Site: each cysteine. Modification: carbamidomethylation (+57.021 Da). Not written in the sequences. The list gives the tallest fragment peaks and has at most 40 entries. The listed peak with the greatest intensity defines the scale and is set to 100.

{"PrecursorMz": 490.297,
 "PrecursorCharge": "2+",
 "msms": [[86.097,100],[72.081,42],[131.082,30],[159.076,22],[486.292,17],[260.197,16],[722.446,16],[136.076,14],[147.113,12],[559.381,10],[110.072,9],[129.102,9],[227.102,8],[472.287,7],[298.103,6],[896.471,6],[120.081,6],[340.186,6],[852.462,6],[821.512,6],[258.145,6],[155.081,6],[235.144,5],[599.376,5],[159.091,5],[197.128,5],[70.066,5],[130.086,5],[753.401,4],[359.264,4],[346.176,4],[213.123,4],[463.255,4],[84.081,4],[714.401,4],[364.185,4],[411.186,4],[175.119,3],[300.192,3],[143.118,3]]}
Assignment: SAVYSIVLK
Match confidence: confident, 99%
Chemical formula: C46H78N10O13; Backbone bonds with an ion: 6 of 8; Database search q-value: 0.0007; Neutral mass: 978.579 Da
Annotation: 86.10 is imm L/I, 72.08 is imm V, 131.08 is a2, 159.08 is b2, 260.20 is y2, 722.45 is y6, 136.08 is imm Y, 147.11 is y1, 559.38 is y5, 129.10 is y1-H2O, 821.51 is y7, 258.15 is b3, 130.09 is y1-NH3, 359.26 is y3, 346.18 is internal YSI-H2O, 463.26 is internal VYSI, 84.08 is imm K-NH3, 364.19 is internal YSI, 300.19 is internal SIV

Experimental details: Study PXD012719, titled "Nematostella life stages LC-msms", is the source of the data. Species sampled: Nematostella vectensis. For digestion, trypsin was used. The spectra were recorded on Q Exactive. Multiply charged fragments may be listed at their singly charged m/z, since the data were charge-deconvoluted.